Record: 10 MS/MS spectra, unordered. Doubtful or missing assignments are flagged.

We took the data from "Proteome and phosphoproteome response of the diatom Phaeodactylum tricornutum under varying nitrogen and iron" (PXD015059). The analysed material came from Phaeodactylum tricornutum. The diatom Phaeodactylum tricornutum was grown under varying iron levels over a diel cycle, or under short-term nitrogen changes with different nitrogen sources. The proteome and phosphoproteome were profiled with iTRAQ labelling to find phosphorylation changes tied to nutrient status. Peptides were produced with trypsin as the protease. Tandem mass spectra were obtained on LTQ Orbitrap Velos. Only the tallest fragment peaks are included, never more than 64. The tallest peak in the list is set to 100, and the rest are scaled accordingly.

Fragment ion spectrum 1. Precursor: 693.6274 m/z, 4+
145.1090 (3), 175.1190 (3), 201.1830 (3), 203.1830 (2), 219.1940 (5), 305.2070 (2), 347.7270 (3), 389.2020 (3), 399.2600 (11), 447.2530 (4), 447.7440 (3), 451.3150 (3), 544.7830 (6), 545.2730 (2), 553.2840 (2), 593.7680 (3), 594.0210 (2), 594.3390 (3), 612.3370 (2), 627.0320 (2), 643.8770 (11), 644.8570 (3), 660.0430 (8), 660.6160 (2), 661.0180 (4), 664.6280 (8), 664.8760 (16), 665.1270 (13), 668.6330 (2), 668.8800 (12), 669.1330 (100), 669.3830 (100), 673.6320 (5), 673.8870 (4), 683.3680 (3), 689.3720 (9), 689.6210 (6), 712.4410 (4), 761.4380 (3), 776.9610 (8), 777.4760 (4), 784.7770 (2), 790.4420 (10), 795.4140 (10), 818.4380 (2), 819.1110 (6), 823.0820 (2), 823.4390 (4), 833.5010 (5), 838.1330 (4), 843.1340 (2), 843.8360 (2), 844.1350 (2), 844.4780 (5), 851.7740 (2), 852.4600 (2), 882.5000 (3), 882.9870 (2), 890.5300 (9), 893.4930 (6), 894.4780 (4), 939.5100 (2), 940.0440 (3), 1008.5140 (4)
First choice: [iTRAQ8plex]-STTSNVNLELDK[iTRAQ8plex]S[Phospho]SK[iTRAQ8plex]R
Conf.: 75%
Also possible: [iTRAQ8plex]-STTSNVNLELDK[iTRAQ8plex]SS[Phospho]K[iTRAQ8plex]R - 25%
Species: Phaeodactylum tricornutum; Neutral mass: 2770.480 Da
Peak identities (top candidate):
175.1190,y1
347.7270,y3++
761.4380,y7++
882.5000,y9++
939.5100,y10++
594.3390,b3
795.4140,b5
894.4780,b6
1008.5140,b7
712.4410,y7-H3PO4++
776.9610,y8-H3PO4++
833.5010,y9-H3PO4++
890.5300,y10-H3PO4++
669.1330,parent-H3PO4++++
689.3720,parent-NH3++++
669.3830,parent-H3PO4++++ isotope
689.6210,parent-NH3++++ isotope

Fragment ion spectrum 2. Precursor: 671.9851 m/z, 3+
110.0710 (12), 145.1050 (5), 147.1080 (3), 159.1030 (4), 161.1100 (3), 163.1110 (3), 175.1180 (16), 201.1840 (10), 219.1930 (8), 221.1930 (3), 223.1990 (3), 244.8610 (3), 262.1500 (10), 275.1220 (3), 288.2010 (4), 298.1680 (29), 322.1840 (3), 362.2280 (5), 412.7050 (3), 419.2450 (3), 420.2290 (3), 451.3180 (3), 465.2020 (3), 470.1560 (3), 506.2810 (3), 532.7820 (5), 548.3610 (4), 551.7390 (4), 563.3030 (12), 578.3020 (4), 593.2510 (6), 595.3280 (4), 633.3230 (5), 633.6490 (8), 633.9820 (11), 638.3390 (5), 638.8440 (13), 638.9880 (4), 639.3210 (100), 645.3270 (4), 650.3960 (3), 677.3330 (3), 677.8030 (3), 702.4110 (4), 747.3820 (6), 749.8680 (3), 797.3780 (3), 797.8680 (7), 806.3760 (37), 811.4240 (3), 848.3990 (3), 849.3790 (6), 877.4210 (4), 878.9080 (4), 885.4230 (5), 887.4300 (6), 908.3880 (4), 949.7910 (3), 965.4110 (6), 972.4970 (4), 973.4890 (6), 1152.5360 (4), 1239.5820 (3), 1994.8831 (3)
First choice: [iTRAQ8plex]-GGSGPSLS[Phospho]YNDTRYR
Conf.: 75%
Also possible: [iTRAQ8plex]-GGSGPSLSY[Phospho]NDTRYR - 15%; [iTRAQ8plex]-GGSGPS[Phospho]LSYNDTRYR - 10%
Species: Phaeodactylum tricornutum; Neutral mass: 2012.933 Da
Peak identities (top candidate):
175.1180,y1
595.3280,y4
298.1680,y4++
412.7050,y6++
677.8030,y10++
362.2280,b1
419.2450,b2
506.2810,b3
563.3030,b4
747.3820,b6
578.3020,y4-NH3
806.3760,y6-H2O
677.3330,y11-H3PO4++
639.3210,parent-H3PO4+++

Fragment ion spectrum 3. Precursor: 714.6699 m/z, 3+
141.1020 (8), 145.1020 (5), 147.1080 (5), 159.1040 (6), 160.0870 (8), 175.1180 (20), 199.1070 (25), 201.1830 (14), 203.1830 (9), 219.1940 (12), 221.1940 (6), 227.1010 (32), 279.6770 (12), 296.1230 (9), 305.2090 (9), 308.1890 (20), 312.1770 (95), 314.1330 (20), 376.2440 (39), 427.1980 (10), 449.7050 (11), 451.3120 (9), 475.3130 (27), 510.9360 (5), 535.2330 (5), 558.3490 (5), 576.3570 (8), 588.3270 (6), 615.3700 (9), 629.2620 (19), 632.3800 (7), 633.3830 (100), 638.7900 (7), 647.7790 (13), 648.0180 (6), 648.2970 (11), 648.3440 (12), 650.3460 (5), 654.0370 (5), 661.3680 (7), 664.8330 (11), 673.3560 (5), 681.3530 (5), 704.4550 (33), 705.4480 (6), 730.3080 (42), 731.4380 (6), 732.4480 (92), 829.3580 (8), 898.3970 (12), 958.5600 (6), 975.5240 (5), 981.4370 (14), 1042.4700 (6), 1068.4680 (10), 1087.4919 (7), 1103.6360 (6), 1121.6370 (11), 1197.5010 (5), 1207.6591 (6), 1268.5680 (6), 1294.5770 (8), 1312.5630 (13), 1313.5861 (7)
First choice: [iTRAQ8plex]-AVTGVPESTS[Phospho]VTSDDHR
Conf.: 85%
Also possible: [iTRAQ8plex]-AVTGVPES[Phospho]TSVTSDDHR - 5%; [iTRAQ8plex]-AVTGVPEST[Phospho]SVTSDDHR - 5%
Species: Phaeodactylum tricornutum; Neutral mass: 2140.988 Da
Peak identities (top candidate):
175.1180,y1
312.1770,y2
427.1980,y3
629.2620,y5
730.3080,y6
829.3580,y7
376.2440,b1
475.3130,b2
576.3570,b3
633.3830,b4
732.4480,b5
958.5600,b7
898.3970,y8-H3PO4
449.7050,y8-H3PO4++
1312.5630,y12-H3PO4
558.3490,b3-H2O
615.3700,b4-H2O
704.4550,a5
199.1070,internal-PE-CO
227.1010,internal-PE
296.1230,internal-PES-H2O
314.1330,internal-PES
305.2090,intact tag

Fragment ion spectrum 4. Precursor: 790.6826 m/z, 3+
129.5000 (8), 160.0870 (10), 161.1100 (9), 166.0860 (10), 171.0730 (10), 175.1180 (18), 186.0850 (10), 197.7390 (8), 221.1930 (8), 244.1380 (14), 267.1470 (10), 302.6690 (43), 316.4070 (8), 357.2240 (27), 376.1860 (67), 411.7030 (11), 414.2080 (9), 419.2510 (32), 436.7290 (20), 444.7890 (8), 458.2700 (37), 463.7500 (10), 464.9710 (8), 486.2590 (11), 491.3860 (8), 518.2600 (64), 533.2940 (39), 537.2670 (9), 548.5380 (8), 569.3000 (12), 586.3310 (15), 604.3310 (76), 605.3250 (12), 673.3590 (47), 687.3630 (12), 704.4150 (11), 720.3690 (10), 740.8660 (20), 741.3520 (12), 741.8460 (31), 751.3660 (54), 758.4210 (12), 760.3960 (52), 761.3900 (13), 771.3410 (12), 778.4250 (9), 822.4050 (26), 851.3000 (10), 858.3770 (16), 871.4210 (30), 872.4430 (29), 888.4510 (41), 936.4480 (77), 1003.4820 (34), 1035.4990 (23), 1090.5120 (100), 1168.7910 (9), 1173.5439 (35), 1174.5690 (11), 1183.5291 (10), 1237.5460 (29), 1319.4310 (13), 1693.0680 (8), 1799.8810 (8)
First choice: [iTRAQ8plex]-NNAM[Oxidation]ANVM[Oxidation]SDQSSQTLS[Phospho]R
Conf.: 99%
Species: Phaeodactylum tricornutum; Neutral mass: 2369.026 Da
Peak identities:
175.1180,y1
771.3410,y6
858.3770,y7
419.2510,b1
533.2940,b2
604.3310,b3
751.3660,b4
822.4050,b5
936.4480,b6
1035.4990,b7
244.1380,y2-H3PO4
357.2240,y3-H3PO4
458.2700,y4-H3PO4
673.3590,y6-H3PO4
760.3960,y7-H3PO4
888.4510,y8-H3PO4
1003.4820,y9-H3PO4
1090.5120,y10-H3PO4
1237.5460,y11-H3PO4
586.3310,b3-H2O
872.4430,b6-CH4SO
186.0850,internal-NA

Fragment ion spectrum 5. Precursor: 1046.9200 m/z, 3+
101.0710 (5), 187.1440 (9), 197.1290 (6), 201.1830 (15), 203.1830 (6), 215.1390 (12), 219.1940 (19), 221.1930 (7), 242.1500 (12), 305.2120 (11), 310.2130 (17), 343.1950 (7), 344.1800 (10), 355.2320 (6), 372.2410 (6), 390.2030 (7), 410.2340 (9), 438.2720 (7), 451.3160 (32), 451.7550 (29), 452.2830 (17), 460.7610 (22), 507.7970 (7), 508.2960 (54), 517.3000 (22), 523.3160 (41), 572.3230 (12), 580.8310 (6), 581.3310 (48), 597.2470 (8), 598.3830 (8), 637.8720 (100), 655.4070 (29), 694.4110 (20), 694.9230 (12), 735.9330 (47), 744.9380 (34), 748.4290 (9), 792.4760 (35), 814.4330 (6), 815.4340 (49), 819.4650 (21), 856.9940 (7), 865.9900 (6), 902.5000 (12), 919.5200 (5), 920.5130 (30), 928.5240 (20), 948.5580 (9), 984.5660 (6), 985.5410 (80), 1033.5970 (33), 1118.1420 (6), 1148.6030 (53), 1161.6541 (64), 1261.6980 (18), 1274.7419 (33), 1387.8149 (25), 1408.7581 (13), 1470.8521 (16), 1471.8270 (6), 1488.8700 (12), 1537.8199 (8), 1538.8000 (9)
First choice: [iTRAQ8plex]-FAPQATLQLLTIEFLYGIC[Carbamidomethyl]GFK[iTRAQ8plex]
Conf.: 99%
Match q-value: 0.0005; Species: Phaeodactylum tricornutum; Neutral mass: 3137.738 Da
Peak identities:
451.3160,y1
598.3830,y2
655.4070,y3
815.4340,y4
928.5240,y5
985.5410,y6
1148.6030,y7
1261.6980,y8
1408.7581,y9
1537.8199,y10
452.2830,b1
523.3160,b2
748.4290,b4
819.4650,b5
920.5130,b6
1033.5970,b7
1161.6541,b8
1274.7419,b9
1387.8149,b10
1488.8700,b11
902.5000,b6-H2O
1470.8521,b11-H2O
1471.8270,b11-NH3
187.1440,internal-TL-CO
197.1290,internal-TL-H2O
215.1390,internal-TL
242.1500,internal-LQ
343.1950,internal-TLQ
344.1800,internal-TIE
355.2320,internal-LQL
390.2030,internal-IEF
101.0710,Imm-Q
305.2120,intact tag

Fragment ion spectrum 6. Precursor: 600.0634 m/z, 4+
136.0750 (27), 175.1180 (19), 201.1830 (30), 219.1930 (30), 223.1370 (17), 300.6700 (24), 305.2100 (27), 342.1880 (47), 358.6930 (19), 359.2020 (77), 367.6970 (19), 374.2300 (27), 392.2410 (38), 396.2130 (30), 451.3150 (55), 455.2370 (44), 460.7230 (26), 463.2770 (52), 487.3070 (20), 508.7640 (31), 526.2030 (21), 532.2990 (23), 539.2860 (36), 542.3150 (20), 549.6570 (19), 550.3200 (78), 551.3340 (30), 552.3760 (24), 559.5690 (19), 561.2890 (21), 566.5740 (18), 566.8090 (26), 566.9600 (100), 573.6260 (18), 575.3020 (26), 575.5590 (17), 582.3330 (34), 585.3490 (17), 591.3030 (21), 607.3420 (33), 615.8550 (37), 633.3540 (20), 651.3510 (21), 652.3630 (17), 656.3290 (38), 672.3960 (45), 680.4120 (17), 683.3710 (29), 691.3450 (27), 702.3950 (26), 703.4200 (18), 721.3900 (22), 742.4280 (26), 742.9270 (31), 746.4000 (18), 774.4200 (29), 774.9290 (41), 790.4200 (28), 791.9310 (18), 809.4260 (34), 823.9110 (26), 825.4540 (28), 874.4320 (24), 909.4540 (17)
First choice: [iTRAQ8plex]-SASTTGM[Oxidation]LQEK[iTRAQ8plex]LS[Phospho]PSR
Conf.: 98%
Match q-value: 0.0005; Neutral mass: 2396.224 Da
Peak identities:
175.1180,y1
359.2020,y3
526.2030,y4
721.3900,y9++
392.2410,b1
463.2770,b2
550.3200,b3
651.3510,b4
809.4260,b6
487.3070,y6-H3PO4++
615.8550,y8-H3PO4++
656.3290,y8-NH3++
672.3960,y9-H3PO4++
774.4200,y11-H3PO4++
532.2990,b3-H2O
633.3540,b4-H2O
575.5590,parent-H3PO4++++
305.2100,intact tag

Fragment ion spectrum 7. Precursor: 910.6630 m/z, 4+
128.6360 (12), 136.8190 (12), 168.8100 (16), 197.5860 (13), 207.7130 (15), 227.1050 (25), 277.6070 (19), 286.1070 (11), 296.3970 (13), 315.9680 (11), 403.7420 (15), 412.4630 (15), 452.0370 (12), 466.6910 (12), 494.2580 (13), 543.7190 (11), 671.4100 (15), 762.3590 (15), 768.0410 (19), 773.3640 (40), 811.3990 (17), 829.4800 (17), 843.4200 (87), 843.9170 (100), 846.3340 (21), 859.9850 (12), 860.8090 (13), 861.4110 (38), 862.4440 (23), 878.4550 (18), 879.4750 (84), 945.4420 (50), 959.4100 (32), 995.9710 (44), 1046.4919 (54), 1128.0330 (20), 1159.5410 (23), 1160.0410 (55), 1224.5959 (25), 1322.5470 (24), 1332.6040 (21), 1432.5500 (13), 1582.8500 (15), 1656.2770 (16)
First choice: [iTRAQ8plex]-M[Oxidation]TS[Phospho]GSLSGSGGPETTGM[Oxidation]PAGESDHLPSHGVLNR
Conf.: 35%
Also possible: [iTRAQ8plex]-M[Oxidation]T[Phospho]SGSLSGSGGPETTGM[Oxidation]PAGESDHLPSHGVLNR - 20%
Neutral mass: 3638.623 Da
Peak identities (top candidate):
879.4750,y8
843.4200,y16++
945.4420,y18++
995.9710,y19++
1046.4919,y20++
1159.5410,y22++
773.3640,y22+++
1322.5470,b11
862.4440,y8-NH3
846.3340,b5-H2O
959.4100,b6-H2O
843.9170,y16++ isotope
1160.0410,y22++ isotope

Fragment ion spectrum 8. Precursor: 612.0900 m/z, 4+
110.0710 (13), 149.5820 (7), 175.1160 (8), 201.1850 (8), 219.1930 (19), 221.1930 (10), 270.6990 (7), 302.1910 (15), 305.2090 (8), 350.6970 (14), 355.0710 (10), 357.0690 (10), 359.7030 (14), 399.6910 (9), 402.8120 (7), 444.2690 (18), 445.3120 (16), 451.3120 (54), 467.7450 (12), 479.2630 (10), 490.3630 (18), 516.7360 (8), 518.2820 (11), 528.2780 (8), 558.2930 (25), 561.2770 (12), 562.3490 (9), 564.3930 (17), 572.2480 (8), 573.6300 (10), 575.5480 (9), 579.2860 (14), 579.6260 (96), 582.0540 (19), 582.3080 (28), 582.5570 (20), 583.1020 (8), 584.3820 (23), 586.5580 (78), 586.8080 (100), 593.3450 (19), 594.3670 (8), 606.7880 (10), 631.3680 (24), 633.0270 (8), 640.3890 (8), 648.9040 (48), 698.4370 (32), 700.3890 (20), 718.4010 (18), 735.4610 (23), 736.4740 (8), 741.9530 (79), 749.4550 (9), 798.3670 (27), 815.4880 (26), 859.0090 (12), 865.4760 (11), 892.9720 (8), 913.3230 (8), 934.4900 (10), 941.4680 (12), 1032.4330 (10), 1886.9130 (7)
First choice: [iTRAQ8plex]-SGS[Phospho]ISFSVEK[iTRAQ8plex]GNLK[iTRAQ8plex]
Conf.: 55%
Also possible: [iTRAQ8plex]-S[Phospho]GSISFSVEK[iTRAQ8plex]GNLK[iTRAQ8plex] - 45%
Species: Phaeodactylum tricornutum; Neutral mass: 2444.331 Da
Peak identities (top candidate):
451.3120,y1
564.3930,y2
735.4610,y4
584.3820,y5++
648.9040,y6++
698.4370,y7++
741.9530,y8++
815.4880,y9++
859.0090,y10++
941.4680,b12++
640.3890,y6-NH3++
518.2820,b3-H3PO4
631.3680,b4-H3PO4
718.4010,b5-H3PO4
798.3670,b5-H2O
305.2090,intact tag

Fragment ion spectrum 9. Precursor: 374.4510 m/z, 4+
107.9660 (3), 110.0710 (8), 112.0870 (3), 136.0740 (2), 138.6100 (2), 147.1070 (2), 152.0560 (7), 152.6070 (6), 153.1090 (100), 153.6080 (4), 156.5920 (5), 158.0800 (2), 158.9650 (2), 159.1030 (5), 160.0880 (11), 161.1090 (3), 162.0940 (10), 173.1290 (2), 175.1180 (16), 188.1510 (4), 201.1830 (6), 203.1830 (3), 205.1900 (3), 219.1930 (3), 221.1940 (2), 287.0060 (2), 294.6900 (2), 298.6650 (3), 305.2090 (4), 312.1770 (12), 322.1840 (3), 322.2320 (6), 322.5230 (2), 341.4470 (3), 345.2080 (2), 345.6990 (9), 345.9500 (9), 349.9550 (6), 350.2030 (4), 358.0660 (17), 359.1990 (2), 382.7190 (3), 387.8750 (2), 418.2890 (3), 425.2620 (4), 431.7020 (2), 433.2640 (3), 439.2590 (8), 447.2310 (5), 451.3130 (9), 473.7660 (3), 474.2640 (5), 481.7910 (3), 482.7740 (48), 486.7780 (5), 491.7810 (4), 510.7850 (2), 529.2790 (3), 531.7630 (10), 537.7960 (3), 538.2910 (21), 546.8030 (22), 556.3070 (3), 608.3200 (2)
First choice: [iTRAQ8plex]-QSLRNS[Phospho]IHR
Conf.: 95%
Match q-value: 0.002; Species: Phaeodactylum tricornutum; Neutral mass: 1493.775 Da
Peak identities:
175.1180,y1
312.1770,y2
156.5920,y2++
425.2620,y3
431.7020,y6++
531.7630,y8++
433.2640,b1
608.3200,y5-H3PO4
382.7190,y6-H3PO4++
439.2590,y7-H3PO4++
482.7740,y8-H3PO4++
486.7780,b6-H3PO4++
349.9550,parent-H3PO4++++
110.0710,Imm-H
112.0870,Imm-R-NH3
305.2090,intact tag
350.2030,parent-H3PO4++++ isotope

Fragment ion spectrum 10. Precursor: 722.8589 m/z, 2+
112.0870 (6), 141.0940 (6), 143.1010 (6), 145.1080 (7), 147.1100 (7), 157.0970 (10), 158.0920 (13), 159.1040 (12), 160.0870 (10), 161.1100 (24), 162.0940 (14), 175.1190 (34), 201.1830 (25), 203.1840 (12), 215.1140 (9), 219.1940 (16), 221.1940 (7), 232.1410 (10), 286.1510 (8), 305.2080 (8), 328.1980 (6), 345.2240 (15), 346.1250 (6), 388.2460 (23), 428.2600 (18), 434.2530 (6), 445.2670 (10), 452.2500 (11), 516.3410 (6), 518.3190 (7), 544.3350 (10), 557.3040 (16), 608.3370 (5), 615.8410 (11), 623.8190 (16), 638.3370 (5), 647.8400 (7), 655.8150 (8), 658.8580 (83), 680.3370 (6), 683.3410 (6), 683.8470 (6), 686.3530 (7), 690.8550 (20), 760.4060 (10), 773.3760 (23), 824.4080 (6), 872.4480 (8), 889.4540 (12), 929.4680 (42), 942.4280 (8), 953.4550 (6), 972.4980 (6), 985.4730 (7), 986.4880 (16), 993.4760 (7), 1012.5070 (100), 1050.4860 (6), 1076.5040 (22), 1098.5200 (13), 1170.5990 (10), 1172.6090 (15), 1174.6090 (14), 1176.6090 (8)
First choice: [iTRAQ8plex]-M[Oxidation]GVSEEM[Oxidation]LGR
Conf.: 90%
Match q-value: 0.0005; Species: Phaeodactylum tricornutum; Neutral mass: 1443.703 Da
Peak identities:
175.1190,y1
232.1410,y2
345.2240,y3
993.4760,y9
452.2500,b1
608.3370,b3
824.4080,b5
953.4550,b6
158.0920,y1-NH3
215.1140,y2-NH3
328.1980,y3-NH3
428.2600,y4-CH4SO
557.3040,y5-CH4SO
773.3760,y7-CH4SO
872.4480,y8-CH4SO
929.4680,y9-CH4SO
889.4540,b6-CH4SO
690.8550,parent-CH4SO++
112.0870,Imm-R-NH3